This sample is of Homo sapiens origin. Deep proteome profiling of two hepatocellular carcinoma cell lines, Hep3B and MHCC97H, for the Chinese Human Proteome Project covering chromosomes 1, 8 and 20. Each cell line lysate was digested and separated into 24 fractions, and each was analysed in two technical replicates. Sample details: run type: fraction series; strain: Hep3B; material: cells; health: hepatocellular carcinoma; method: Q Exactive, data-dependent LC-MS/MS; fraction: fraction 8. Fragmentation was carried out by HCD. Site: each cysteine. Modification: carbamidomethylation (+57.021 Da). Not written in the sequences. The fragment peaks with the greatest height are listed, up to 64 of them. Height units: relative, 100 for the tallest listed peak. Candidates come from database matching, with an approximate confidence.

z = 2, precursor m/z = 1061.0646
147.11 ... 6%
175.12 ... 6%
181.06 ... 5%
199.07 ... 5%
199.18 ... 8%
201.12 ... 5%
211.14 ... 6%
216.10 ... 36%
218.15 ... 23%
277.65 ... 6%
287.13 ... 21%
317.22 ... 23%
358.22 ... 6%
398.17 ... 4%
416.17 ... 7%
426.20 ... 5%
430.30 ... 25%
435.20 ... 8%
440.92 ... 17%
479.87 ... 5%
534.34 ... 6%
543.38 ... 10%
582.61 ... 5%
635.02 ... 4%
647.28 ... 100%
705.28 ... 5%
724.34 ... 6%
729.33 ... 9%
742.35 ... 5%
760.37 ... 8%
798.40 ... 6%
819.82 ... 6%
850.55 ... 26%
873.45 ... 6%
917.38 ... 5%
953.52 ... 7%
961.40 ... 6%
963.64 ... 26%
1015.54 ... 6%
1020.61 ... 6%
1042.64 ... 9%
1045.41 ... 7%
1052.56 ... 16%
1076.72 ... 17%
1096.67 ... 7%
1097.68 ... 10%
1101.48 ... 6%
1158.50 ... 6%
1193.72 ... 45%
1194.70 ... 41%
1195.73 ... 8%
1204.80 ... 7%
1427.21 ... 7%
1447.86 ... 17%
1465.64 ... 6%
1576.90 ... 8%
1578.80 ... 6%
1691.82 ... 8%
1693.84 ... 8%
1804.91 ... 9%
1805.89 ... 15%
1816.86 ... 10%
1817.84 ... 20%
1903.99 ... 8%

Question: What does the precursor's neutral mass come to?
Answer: Taking the proton mass 1.00728 off the m/z and then multiplying by 2 gives 2120.115 Da.

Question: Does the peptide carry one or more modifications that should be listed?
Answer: Modifications to report: none.

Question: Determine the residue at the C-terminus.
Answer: That is lysine (K).

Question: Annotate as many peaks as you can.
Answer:
- y1, 147.11
- b2-NH3, 199.07
- y2-NH3, 201.12
- b2, 216.10
- y2, 218.15
- b3, 287.13
- y3, 317.22
- b4-H2O, 398.17
- b4, 416.17
- y4, 430.30
- y5, 543.38
- b13-H2O++, 724.34
- y8, 850.55
- y17++, 953.52
- y9, 963.64
- b9, 1045.41
- p-NH3++, 1052.56
- y10, 1076.72
- b10, 1158.50
- y11, 1204.80
- y13, 1447.86
- b13, 1465.64
- y14, 1576.90
- b15, 1691.82
- b16, 1804.91
- b17, 1903.99

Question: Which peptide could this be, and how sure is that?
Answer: SQAEEEDQQLLGHLLLVAK
Confidence in the match: 99%

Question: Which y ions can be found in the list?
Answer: y1, y2, y3, y4, y5, y8, y9, y10, y11, y13, y14 and y17.

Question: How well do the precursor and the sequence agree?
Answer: The computed m/z is 1061.0630; the error is therefore +1.6 ppm.